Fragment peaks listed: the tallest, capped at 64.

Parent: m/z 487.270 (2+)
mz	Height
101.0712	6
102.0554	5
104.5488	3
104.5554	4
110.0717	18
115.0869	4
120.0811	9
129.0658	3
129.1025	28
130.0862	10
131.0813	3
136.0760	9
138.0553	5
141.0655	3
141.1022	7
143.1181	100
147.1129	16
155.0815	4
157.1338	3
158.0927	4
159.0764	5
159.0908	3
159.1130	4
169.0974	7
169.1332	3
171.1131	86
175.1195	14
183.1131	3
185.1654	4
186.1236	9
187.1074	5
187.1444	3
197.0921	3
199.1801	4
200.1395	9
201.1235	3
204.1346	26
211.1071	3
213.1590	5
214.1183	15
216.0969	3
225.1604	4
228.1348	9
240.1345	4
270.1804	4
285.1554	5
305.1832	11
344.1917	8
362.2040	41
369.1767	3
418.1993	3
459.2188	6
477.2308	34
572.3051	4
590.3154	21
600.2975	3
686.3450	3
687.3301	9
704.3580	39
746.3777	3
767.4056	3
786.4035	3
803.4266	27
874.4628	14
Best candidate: VAVNLDGTGK, 99%
Modified residues: none | Calculated monoisotopic mass: 972.5240 Da | Share of listed intensity explained: 77% | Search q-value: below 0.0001 | Protein match: Imidazoleglycerol-phosphate dehydratase (hisB, Q7WDY2) | Taxon: Bordetella bronchiseptica | Neutral mass: 972.525 Da | Order not fixed by the main ion series: none
Explained peaks: 147.1129 (y1), 204.1346 (y2), 305.1832 (y3), 362.2040 (y4), 477.2308 (y5), 590.3154 (y6), 704.3580 (y7), 803.4266 (y8), 874.4628 (y9), 171.1131 (b2), 270.1804 (b3), 129.1025 (y1-H2O), 130.0862 (y1-NH3), 186.1236 (y2-H2O), 187.1074 (y2-NH3), 344.1917 (y4-H2O), 459.2188 (y5-H2O), 572.3051 (y6-H2O), 686.3450 (y7-H2O), 687.3301 (y7-NH3), 786.4035 (y8-NH3), 143.1181 (a2), 131.0813 (GT-CO internal), 141.0655 (GT-H2O internal), 159.0764 (GT internal), 200.1395 (NL-CO internal), 214.1183 (VN internal), 216.0969 (GTG internal), 228.1348 (NL internal), 285.1554 (AVN internal)

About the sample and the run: Sample origin: Bordetella bronchiseptica. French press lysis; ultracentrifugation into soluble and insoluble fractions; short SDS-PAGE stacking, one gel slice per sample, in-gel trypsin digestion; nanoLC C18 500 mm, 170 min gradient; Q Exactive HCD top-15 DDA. The digest was prepared with trypsin. Mass spectrometer used: Q Exactive.